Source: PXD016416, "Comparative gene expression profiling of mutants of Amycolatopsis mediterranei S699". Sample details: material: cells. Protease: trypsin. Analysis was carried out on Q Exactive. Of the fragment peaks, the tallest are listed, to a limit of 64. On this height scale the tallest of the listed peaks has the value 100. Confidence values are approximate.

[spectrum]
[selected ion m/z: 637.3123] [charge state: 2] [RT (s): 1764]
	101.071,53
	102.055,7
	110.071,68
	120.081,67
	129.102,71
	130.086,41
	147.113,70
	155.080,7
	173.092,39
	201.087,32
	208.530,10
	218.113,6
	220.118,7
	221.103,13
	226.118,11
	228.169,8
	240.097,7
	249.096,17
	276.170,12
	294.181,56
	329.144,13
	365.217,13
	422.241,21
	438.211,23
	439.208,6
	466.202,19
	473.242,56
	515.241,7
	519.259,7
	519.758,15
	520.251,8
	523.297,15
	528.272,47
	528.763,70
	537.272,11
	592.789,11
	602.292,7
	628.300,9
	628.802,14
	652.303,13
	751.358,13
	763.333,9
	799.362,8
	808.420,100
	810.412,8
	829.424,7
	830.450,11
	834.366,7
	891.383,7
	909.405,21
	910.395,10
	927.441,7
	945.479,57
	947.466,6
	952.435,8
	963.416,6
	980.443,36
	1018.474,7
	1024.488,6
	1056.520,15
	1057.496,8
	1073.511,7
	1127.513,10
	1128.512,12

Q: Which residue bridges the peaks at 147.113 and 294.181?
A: The interval measures 147.068 and matches phenylalanine (F), residue mass 147.068.

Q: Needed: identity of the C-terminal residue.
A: Lysine [K].

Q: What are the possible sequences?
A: AEQHGDLTGAFK, secure

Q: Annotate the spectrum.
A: Imm-Q = 101.07, Imm-E = 102.06, Imm-H = 110.07, Imm-F = 120.08, y1-H2O+ = 129.10, y1-NH3+ = 130.09, y1+ = 147.11, a2+ = 173.09, b2+ = 201.09, y2-H2O+ = 276.17, y2+ = 294.18, b3+ = 329.14, y3+ = 365.22, y4+ = 422.24, a4+ = 438.21, b4+ = 466.20, y9++ = 473.24, y10-H2O++ = 528.27, y10-NH3++ = 528.76, y10++ = 537.27, y11-H2O++ = 592.79, prec-H2O++ = 628.30, prec-NH3++ = 628.80, y8+ = 808.42, b8-H2O+ = 834.37, b9+ = 909.41, y9+ = 945.48, b10-NH3+ = 963.42, b10+ = 980.44, y10-NH3+ = 1056.52, b11+ = 1127.51, b11+ isotope = 1128.51

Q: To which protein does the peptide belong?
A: Protein GrpE (grpE, A0A9R0P7P7), residues 127 to 138.

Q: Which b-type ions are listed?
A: b2, b3, b4, b9, b10 and b11.

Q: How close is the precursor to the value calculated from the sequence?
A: Theoretical m/z = 637.3122, thus error = +0.1 ppm.